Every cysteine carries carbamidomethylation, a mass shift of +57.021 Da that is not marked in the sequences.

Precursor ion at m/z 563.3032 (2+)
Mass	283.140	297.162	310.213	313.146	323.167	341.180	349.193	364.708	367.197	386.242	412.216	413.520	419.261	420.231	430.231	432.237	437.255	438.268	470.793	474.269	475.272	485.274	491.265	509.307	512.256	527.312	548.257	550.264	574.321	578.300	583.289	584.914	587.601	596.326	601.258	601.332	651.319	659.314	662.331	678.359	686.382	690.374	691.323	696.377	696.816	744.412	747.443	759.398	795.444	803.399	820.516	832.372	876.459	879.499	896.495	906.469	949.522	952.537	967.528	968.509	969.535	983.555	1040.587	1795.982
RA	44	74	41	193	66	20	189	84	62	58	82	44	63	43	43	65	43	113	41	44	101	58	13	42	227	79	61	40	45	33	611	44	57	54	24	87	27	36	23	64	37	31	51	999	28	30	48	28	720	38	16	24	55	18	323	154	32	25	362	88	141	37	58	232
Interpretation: SAATVLAYAMK
Assignment confidence: 99%
Elemental formula: C50H84N12O15S
Mass error: +1.7 ppm
Matched intensity: 54%
Bond coverage: 7 of 10
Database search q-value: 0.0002
Protein's organism: Homo sapiens
Order not shown by the fragments: S1-A2, A9-K11
Fragment ions: 696.377 y6 | 795.444 y7 | 583.289 y5 | 967.528 y9 | 896.495 y8 | 512.256 y4 | 349.193 y3 | 412.216 b5-H2O | 430.231 b5 | 949.522 y9-H2O | 759.398 b8-H2O

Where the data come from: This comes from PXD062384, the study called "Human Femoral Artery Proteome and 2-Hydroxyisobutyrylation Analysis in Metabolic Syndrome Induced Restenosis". Organism of origin: Homo sapiens. Peptides were generated by digestion with trypsin. The measurements were made on timsTOF Pro. Processing: isotope clusters collapsed and converted to charge 1; other peaks left as measured.